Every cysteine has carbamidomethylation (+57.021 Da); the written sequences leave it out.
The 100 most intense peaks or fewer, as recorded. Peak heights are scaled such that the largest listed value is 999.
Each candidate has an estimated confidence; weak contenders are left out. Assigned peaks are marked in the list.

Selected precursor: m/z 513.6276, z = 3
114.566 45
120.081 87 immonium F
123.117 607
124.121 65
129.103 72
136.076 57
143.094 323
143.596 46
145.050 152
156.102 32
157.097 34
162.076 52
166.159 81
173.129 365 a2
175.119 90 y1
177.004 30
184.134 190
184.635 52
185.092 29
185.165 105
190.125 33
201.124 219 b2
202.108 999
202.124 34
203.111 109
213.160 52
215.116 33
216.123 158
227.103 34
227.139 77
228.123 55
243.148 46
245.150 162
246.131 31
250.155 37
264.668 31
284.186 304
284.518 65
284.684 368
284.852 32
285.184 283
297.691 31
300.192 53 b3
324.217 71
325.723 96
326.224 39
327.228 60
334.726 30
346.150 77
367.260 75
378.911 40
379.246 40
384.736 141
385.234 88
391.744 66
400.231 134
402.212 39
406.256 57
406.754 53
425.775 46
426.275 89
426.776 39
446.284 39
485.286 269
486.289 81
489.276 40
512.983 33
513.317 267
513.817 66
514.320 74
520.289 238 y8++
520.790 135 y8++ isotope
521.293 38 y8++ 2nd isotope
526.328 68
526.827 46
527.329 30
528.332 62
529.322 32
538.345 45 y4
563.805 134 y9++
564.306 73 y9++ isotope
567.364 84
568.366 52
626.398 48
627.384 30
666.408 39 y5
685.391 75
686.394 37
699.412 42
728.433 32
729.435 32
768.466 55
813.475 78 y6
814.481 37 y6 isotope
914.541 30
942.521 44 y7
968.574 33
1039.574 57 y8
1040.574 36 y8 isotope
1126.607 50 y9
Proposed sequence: SLVISPEFQHILR [99%]
Formula: C71H115N19O19
Calculated monoisotopic mass: 1537.8617 Da
Error: -0.4 ppm
Intensity explained: 19%
Bond coverage: 9 of 12
Taxon: Ectocarpus siliculosus
Neutral mass: 1537.861 Da

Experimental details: This one is from Ectocarpus siliculosus. Recorded for this sample: strain: Ec32; material: histones from isolated nuclei; extract: acid-extracted histones, SDS-PAGE gel band, protease digest. Proteolysis: trypsin. Fragmentation by HCD; spectra measured on Q Exactive HF-X.